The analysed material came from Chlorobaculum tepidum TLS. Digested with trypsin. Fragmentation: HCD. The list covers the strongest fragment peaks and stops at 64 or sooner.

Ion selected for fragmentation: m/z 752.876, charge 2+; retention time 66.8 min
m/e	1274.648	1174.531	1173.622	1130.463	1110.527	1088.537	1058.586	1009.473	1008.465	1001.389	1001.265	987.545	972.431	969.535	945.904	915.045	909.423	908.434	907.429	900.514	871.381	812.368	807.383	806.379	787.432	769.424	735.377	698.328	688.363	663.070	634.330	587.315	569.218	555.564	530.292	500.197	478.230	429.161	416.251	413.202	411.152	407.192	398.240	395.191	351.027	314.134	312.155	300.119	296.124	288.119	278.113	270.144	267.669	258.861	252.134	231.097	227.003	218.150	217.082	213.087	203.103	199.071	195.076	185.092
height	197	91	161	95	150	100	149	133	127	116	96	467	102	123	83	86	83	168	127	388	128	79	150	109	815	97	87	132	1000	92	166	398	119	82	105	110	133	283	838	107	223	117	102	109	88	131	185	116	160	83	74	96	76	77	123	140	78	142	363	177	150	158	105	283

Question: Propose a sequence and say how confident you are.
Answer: ETTDASLVTGNPTAK - 99%

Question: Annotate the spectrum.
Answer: 218.150 [y2], 416.251 [y4], 530.292 [y5], 587.315 [y6], 688.363 [y7], 787.432 [y8], 900.514 [y9], 987.545 [y10], 1058.586 [y11], 1274.648 [y13], 231.097 [b2], 398.240 [y4-18], 769.424 [y8-18], 969.535 [y10-18], 213.087 [b2-18], 314.134 [b3-18], 429.161 [b4-18], 500.197 [b5-18], 203.103 [a2], 199.071 [internal TD-18], 217.082 [internal TD], 252.134 [internal PTA-18], 270.144 [internal PTA], 288.119 [internal TDA]

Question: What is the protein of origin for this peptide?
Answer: Probable dual-specificity RNA methyltransferase RlmN (rlmN, Q8KD71), residues 93 to 107.

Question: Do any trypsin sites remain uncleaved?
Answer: Zero.